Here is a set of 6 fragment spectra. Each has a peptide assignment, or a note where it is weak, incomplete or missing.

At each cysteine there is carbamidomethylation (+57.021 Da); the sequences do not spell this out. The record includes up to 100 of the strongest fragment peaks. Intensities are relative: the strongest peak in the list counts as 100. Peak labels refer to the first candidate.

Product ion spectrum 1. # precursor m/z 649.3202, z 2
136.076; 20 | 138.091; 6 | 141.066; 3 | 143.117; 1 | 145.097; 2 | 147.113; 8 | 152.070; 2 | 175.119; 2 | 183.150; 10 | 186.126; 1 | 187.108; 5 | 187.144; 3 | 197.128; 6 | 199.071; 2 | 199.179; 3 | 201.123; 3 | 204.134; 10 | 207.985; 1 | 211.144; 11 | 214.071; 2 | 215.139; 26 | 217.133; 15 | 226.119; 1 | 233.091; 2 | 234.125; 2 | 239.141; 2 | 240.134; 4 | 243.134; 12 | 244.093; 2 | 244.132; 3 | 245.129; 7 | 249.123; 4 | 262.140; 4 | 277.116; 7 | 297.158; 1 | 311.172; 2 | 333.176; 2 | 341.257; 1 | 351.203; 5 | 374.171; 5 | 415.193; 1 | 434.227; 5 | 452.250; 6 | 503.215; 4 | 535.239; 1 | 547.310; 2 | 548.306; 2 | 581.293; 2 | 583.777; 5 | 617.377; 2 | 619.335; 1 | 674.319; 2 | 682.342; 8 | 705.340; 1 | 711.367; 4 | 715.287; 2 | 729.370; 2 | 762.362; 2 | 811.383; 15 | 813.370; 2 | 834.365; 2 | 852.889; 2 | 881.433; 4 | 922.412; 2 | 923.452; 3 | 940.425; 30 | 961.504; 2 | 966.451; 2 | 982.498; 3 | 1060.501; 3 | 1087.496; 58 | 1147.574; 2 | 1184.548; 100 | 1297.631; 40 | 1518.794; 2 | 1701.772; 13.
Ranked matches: none found

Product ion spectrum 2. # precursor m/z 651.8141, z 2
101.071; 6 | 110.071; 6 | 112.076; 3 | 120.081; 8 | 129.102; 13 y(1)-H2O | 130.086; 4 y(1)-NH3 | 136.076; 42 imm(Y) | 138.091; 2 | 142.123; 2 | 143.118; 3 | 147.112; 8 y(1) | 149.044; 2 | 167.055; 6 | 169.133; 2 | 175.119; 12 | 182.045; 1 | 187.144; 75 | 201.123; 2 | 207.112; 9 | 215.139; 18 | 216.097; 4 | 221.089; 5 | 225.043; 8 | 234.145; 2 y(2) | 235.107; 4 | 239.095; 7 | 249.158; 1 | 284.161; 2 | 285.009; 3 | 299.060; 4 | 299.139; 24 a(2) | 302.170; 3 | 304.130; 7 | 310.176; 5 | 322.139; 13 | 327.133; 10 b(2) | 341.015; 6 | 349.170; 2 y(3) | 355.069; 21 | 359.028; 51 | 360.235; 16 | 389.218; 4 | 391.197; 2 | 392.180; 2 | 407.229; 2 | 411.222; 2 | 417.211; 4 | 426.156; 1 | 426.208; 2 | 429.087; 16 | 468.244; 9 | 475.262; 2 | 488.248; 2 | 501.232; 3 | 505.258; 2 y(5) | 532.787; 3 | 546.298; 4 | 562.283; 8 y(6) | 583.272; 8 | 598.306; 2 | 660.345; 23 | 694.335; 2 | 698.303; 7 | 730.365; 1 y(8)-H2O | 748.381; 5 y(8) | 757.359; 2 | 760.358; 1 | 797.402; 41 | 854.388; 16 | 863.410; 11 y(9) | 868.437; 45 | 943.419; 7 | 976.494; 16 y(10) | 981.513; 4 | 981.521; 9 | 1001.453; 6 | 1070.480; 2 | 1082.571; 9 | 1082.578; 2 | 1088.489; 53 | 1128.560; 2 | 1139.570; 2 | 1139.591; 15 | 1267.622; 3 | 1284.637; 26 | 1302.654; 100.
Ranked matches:
- YYIN[Deamidated]SVGGVDSK (high)
Mods: deamidation on N4
Precursor mass error: -0.2 ppm
Source protein: Polysaccharide export protein (Fjoh_0353, A5FN31)
Organism: Flavobacterium johnsoniae

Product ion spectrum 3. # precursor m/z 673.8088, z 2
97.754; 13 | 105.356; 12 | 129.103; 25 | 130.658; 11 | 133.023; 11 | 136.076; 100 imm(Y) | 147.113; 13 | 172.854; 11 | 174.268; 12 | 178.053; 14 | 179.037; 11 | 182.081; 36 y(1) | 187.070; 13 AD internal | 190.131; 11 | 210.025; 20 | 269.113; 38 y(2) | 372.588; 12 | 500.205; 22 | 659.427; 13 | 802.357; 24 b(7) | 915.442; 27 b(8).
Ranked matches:
- KQETEADLYSY (high)
Mods: none
Precursor mass error: -0.5 ppm
Source protein: Putative metalloprotease (SAMN05444388_103210, A0A1M5KTU8)
Organism: Flavobacterium johnsoniae
Specificity: one end was not made by the enzyme

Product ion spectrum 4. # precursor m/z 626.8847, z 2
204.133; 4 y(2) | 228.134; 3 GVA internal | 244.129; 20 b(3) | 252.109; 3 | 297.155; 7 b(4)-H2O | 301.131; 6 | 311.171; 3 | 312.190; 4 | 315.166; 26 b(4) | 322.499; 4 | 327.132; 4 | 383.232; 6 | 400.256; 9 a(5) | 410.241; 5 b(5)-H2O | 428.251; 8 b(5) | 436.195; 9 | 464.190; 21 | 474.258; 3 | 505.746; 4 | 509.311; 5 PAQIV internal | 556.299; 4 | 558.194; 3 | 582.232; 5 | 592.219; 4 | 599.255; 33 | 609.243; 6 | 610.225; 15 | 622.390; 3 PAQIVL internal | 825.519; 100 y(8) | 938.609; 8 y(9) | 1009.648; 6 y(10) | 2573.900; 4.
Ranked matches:
- SGVALPAQIVLGK (high)
Mods: none
Precursor mass error: -0.2 ppm
Source protein: Peptidase families S8 and S53, subtilisin, kexin, sedolisin (Fjoh_1190, A5FKP7)
Organism: Flavobacterium johnsoniae
Specificity: one end was not made by the enzyme

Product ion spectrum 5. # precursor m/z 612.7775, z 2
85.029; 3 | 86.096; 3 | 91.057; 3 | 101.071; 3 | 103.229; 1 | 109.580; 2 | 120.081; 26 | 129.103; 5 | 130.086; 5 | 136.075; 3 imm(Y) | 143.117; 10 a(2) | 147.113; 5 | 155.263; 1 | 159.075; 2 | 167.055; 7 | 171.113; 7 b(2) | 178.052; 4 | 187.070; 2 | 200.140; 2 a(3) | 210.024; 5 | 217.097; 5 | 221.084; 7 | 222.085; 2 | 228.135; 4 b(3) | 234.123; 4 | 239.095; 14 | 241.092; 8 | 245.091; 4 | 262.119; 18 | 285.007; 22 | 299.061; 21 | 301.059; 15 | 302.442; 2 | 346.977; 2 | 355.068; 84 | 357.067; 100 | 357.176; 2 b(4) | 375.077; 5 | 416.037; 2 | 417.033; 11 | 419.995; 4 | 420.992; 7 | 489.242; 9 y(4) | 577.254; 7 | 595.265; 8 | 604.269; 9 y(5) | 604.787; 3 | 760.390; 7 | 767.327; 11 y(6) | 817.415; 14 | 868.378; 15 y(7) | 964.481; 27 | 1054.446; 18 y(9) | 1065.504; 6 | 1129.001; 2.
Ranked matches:
- VAGETYN[Deamidated]ENAR (very high)
Mods: deamidation on N7
Precursor mass error: -1.1 ppm
Source protein: Peptidase M1 membrane alanine aminopeptidase domain-containing protein (SAMN05444388_102437, A0A1M5J9L9)
Organism: Flavobacterium johnsoniae

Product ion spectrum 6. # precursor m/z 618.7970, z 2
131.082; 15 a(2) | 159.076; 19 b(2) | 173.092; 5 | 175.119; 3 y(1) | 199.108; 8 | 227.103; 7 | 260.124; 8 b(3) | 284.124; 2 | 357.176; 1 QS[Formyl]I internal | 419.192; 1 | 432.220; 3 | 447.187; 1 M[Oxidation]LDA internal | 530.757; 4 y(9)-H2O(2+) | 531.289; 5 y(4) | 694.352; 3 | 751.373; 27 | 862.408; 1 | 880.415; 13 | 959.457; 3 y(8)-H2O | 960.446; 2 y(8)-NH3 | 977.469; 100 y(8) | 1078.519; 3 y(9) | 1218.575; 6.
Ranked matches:
- ASTM[Oxidation]LDAQS[Formyl]IR (low)

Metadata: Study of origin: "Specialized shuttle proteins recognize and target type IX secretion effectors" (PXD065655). The sample material stems from Flavobacterium johnsoniae. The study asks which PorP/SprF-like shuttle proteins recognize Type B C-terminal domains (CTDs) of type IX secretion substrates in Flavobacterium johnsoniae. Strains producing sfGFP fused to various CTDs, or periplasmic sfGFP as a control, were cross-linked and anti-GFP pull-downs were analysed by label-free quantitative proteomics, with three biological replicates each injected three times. The proteins were cleaved with trypsin. Which instrument? Q Exactive Plus. Multiply charged fragments may be listed at their singly charged m/z, since the data were charge-deconvoluted.